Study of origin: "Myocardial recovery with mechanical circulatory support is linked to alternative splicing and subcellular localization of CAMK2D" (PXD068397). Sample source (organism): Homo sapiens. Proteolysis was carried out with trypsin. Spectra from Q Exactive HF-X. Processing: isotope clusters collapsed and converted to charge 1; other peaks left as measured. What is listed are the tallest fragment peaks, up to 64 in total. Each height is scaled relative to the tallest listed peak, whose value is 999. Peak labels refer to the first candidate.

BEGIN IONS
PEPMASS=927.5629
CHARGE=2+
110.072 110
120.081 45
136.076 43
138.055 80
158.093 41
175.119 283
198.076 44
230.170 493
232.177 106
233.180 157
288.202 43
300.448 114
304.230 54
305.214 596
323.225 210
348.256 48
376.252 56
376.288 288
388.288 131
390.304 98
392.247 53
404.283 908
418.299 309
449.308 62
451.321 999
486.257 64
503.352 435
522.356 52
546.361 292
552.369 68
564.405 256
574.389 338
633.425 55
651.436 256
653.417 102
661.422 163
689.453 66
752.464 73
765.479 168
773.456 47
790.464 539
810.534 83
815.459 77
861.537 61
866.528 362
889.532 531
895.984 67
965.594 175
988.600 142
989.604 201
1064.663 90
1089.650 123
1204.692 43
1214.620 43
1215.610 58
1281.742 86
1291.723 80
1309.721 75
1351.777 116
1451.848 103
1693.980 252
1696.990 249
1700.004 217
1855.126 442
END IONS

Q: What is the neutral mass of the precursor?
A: Subtract 1.00728 from the m/z and multiply the result by 2: 1853.111 Da.

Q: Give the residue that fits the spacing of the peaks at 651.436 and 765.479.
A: Difference 114.043, in line with asparagine (N) (residue mass 114.043).

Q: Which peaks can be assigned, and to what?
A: [(451.321, "y1"), (404.283, "b1"), (305.214, "cleaved tag"), (790.464, "b5"), (889.532, "b6"), (503.352, "b2"), (866.528, "y5"), (574.389, "b3"), (376.288, "a1"), (564.405, "y2"), (651.436, "y3"), (965.594, "y6"), (765.479, "y4"), (661.422, "b4"), (988.600, "b7"), (1089.650, "b8"), (1351.777, "y10"), (1064.663, "y7"), (861.537, "a6"), (633.425, "y3-H2O")]

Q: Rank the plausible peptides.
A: (tmtpro)-VVASEVVTNSLK(tmtpro)
ID confidence: confident
Not ruled out: nothing close

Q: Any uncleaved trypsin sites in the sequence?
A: Count: 0.

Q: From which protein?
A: Titin (TTN, Q8WZ42), residues 24695 to 24706.

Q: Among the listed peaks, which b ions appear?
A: b1, b2, b3, b4, b5, b6, b7 and b8.